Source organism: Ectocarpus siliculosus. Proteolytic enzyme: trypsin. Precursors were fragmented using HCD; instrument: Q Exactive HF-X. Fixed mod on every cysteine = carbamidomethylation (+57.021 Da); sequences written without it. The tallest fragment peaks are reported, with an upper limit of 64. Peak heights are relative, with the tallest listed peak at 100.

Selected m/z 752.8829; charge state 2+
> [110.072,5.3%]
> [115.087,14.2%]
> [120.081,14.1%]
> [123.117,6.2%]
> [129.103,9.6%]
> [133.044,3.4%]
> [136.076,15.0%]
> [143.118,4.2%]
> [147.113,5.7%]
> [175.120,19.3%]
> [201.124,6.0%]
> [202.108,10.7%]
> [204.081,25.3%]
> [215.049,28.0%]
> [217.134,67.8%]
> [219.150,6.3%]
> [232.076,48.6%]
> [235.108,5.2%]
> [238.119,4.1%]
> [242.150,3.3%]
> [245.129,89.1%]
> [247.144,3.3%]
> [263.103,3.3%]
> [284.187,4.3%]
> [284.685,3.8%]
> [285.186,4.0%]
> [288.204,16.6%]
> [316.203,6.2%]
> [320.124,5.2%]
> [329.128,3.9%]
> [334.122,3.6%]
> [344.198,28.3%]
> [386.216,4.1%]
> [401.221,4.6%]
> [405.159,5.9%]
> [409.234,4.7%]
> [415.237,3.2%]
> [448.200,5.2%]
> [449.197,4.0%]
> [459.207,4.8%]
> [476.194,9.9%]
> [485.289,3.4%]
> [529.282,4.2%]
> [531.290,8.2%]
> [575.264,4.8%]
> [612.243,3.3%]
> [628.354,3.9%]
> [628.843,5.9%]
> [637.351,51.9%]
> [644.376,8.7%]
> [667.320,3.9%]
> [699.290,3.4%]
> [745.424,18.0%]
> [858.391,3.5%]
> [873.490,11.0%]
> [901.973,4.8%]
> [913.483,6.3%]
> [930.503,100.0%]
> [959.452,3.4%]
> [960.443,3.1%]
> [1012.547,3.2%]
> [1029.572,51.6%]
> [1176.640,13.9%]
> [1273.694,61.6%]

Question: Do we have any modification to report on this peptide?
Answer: No modification to report.

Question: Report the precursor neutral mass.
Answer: 1503.751 Da [(m/z − 1.00728) × 2].

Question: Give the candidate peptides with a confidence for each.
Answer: ACPFVGQTLNELR [confident, 99%]

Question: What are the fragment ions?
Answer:
* 175.120 = y_1
* 288.204 = y_2
* 531.290 = y_4
* 644.376 = y_5
* 745.424 = y_6
* 873.490 = y_7
* 930.503 = y_8
* 1029.572 = y_9
* 1176.640 = y_10
* 1273.694 = y_11
* 637.351 = y_11^2
* 232.076 = b_2
* 329.128 = b_3
* 476.194 = b_4
* 575.264 = b_5
* 913.483 = y_8-NH3
* 1012.547 = y_9-NH3
* 628.843 = y_11-NH3^2
* 204.081 = a_2
* 448.200 = a_4
* 217.134 = internal PF-CO
* 219.150 = internal FV-CO
* 245.129 = internal PF
* 247.144 = internal FV
* 344.198 = internal PFV
* 401.221 = internal PFVG
* 405.159 = internal CPF
* 529.282 = internal PFVGQ
* 120.081 = Imm-F
* 133.044 = Imm-C(cam)

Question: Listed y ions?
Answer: y1, y2, y4, y5, y6, y7, y8, y9, y10 and y11.

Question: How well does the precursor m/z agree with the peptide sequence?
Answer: Expected m/z 752.8825; deviation +0.6 ppm.

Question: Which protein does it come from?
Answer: Uroporphyrinogen decarboxylase (UROD2, D8LH56), residues 195 to 207.